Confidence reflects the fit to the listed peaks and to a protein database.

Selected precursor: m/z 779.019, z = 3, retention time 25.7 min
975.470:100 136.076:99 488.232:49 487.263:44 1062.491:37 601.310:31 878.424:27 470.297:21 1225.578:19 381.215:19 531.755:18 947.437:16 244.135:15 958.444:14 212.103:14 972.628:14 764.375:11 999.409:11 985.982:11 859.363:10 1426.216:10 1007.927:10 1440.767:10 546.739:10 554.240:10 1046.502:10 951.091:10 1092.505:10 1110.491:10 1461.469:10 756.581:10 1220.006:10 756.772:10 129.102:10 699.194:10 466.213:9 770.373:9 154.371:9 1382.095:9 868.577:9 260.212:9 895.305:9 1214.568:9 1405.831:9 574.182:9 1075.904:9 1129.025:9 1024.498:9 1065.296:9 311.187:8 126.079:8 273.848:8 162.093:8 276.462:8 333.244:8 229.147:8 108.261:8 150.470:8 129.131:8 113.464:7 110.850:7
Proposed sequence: [Acetyl]-FNKNNEGTYYSPNYNPQSR
Match confidence: 0.90
Molecular formula: C102H143N29O35; Monoisotopic mass: 2334.0301 Da; Share of listed intensity explained: 56%; Bonds covered: 8 of 18; Order taken from the database: F1-T8, P16-R19
Ion assignments: y8 = 975.470 | immonium Y = 136.076 | y8++ = 488.232 | y4 = 487.263 | y9 = 1062.491 | y5 = 601.310 | y7 = 878.424 | y10 = 1225.578 | y9++ = 531.755 | b8 = 947.437 | y4++ = 244.135 | y8-NH3 = 958.444 | int PN = 212.103 | y6 = 764.375 | b14-NH3++ = 859.363 | b9-H2O++ = 546.739 | b9 = 1110.491 | a1 = 162.093

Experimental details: The sample was taken from Homo sapiens. The digest was prepared with trypsin. The spectra were recorded with HCD fragmentation.